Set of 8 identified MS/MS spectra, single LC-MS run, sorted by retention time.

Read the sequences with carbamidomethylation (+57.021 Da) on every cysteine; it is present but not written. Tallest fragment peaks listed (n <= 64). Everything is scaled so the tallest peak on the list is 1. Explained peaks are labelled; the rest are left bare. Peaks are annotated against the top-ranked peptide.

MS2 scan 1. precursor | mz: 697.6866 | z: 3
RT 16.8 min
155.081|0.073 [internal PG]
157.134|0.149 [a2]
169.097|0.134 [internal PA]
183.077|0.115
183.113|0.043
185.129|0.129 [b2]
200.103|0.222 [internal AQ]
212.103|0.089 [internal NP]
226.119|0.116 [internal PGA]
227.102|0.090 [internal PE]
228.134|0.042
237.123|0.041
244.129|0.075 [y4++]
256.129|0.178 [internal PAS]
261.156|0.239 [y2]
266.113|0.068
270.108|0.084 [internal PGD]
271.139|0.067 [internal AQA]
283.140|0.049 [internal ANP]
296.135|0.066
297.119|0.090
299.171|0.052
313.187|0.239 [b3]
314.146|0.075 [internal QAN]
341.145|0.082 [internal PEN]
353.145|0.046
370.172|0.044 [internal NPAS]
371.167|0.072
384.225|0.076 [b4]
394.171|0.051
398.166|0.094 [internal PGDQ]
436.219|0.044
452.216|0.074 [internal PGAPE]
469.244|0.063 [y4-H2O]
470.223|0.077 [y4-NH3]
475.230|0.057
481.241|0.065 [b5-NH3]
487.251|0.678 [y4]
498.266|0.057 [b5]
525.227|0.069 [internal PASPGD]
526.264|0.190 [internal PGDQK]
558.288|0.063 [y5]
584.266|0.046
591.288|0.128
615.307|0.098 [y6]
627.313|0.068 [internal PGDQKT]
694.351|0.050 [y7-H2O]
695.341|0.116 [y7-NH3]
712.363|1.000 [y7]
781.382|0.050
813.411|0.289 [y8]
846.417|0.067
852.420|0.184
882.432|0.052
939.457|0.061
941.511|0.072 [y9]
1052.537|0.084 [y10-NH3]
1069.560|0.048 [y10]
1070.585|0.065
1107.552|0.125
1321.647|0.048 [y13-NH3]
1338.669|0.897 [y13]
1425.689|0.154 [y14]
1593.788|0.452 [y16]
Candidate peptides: {"LAQANPASPGDQKTPGAPENK": 0.99}

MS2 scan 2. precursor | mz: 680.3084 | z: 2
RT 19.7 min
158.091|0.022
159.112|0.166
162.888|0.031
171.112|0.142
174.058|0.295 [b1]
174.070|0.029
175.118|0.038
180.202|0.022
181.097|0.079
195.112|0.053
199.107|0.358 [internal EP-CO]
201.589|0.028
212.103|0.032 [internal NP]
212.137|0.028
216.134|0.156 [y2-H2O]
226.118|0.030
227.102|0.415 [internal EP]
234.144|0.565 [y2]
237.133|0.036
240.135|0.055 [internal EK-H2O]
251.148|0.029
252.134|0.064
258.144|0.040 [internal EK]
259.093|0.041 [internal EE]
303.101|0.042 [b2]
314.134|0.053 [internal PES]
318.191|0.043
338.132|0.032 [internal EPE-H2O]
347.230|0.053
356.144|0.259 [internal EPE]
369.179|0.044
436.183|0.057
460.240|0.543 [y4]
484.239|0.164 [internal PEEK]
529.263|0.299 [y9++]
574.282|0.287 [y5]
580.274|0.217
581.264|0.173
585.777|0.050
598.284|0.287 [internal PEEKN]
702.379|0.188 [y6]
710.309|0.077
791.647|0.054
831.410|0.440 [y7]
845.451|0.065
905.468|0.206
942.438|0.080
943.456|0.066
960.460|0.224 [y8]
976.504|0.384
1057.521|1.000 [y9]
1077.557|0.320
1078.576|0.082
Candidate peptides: {"(ac)-MEPEEKNPESK": 0.99}

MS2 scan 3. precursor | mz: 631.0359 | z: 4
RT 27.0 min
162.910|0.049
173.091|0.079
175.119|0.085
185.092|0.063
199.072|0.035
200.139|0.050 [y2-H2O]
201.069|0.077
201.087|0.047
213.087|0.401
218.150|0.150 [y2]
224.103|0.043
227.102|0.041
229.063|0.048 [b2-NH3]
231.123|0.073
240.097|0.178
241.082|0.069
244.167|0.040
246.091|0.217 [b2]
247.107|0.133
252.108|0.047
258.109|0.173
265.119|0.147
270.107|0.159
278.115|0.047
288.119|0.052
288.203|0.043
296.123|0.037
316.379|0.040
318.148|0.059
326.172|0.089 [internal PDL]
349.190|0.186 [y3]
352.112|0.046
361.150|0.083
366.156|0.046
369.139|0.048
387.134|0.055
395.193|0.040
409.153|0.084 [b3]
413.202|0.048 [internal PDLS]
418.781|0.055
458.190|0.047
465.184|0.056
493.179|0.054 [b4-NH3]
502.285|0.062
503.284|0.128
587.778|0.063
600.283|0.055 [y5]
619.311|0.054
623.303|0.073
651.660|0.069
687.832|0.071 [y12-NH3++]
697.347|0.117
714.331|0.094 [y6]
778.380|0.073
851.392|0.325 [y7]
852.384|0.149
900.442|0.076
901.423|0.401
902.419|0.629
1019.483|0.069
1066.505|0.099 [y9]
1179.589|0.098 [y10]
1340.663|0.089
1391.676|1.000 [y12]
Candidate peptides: {"MNYTAEQEYPDLSKHNNHMAK": 0.98}

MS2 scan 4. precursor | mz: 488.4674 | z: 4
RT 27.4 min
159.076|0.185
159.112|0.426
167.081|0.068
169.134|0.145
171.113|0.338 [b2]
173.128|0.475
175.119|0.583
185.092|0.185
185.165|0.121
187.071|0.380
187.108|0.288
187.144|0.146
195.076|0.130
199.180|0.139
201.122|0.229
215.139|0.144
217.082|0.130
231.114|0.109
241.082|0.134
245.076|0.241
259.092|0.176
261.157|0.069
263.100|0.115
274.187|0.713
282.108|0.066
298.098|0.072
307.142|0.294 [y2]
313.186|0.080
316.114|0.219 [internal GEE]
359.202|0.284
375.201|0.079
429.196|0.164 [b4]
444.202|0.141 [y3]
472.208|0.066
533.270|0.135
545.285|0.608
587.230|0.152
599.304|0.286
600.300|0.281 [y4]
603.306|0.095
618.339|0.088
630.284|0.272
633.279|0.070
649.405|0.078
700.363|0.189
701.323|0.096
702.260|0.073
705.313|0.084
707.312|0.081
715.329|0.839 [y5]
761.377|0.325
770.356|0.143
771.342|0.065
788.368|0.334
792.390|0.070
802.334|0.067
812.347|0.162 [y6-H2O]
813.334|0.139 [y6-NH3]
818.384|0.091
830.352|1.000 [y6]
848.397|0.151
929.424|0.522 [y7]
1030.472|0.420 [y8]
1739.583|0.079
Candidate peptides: {"LGEEFDETTVDDRHCK": 0.99}

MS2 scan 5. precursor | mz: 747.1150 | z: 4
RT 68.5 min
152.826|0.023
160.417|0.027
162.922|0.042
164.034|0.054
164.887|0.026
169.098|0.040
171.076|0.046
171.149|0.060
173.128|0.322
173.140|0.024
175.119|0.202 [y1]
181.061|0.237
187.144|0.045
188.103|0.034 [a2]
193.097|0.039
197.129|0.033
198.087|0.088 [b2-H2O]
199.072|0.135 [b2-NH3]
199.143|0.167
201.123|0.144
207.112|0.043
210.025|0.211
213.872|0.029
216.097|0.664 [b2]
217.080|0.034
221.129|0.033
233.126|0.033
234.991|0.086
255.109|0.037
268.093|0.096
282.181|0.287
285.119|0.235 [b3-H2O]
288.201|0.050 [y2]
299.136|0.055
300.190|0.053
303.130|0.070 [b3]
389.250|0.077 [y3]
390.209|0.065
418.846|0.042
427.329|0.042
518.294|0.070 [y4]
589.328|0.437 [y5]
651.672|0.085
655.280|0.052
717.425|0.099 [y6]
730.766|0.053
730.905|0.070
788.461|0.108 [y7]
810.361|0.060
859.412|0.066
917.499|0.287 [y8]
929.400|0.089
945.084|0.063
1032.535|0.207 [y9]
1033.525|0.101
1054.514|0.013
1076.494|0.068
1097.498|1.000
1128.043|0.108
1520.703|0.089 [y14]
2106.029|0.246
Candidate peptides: {"SQSLTNTFSETLRGNTTDDEAKAETIR": 0.90}

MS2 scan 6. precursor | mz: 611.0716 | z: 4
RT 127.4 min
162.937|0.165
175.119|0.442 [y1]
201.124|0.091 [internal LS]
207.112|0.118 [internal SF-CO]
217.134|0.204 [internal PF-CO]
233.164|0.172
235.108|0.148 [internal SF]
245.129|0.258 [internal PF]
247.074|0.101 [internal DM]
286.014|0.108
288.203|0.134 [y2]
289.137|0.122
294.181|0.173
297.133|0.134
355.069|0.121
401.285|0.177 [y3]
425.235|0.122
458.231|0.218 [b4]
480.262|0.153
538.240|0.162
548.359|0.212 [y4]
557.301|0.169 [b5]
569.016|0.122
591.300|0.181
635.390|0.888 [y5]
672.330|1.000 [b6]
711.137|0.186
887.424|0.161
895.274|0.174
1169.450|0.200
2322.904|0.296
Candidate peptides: {"RETAVDMTKPFMQTGLSFILR": 0.90}

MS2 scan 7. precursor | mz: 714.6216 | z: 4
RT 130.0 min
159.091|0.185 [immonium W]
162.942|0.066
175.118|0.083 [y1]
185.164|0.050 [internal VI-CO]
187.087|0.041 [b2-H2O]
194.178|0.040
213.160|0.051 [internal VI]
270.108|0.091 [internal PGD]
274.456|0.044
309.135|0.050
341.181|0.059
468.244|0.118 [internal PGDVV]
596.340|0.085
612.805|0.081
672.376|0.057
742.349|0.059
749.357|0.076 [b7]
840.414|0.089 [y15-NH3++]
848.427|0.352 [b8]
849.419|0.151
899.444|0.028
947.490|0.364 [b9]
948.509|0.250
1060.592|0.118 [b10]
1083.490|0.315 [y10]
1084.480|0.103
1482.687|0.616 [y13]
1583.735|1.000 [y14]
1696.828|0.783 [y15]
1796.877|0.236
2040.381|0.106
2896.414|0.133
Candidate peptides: {"GFFKPGDVVIVLTGWRPGSGYTNTMR": 0.90}

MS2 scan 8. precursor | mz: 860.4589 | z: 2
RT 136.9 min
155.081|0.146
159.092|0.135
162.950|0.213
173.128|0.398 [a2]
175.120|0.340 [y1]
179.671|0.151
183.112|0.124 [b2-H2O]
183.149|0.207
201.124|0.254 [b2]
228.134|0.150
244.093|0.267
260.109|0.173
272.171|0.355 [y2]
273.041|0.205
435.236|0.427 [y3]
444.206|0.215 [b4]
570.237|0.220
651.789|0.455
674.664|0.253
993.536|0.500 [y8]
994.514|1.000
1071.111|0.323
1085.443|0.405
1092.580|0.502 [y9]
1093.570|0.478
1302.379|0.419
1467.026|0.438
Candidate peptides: {"SLQDALVSLQMVYPR": 0.99}

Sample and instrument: Recorded for this sample: organism: Carassius carassius. Proteolytic enzyme: trypsin. These spectra were measured on Q Exactive.